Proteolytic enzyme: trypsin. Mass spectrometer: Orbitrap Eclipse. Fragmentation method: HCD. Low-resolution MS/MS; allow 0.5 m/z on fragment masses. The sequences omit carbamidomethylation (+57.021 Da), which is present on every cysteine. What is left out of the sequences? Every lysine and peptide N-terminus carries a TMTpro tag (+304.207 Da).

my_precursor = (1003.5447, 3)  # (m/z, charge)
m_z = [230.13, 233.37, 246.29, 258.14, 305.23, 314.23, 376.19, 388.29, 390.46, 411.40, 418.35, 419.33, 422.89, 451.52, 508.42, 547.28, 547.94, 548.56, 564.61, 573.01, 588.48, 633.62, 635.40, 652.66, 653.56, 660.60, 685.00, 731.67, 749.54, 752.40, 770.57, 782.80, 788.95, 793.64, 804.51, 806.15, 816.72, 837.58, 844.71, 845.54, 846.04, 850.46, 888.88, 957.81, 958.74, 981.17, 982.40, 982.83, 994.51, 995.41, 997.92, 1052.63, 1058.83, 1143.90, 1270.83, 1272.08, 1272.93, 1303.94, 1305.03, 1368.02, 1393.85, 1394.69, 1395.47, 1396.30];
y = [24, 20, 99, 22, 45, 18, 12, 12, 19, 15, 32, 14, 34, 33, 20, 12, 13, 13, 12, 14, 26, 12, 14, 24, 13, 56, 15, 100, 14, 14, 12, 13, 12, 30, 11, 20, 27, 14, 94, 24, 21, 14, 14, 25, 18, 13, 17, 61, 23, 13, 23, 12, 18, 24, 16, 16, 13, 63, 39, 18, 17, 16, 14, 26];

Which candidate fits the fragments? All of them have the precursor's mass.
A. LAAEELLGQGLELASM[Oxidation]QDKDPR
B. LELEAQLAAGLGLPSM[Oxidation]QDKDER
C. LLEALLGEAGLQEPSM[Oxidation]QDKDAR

LLEALLGEAGLQEPSM[Oxidation]QDKDAR (C).

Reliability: 99%
Annotation: 731.67 b(4), 246.29 y(2), 844.71 b(5), 660.60 b(3), 422.89 b(5)++, 418.35 b(1), 793.64 y(4), 816.72 a(5), 957.81 b(6), 1143.90 b(8), 845.54 b(5) 13C, 390.46 a(1), 958.74 b(6) 13C, 1270.83 y(8)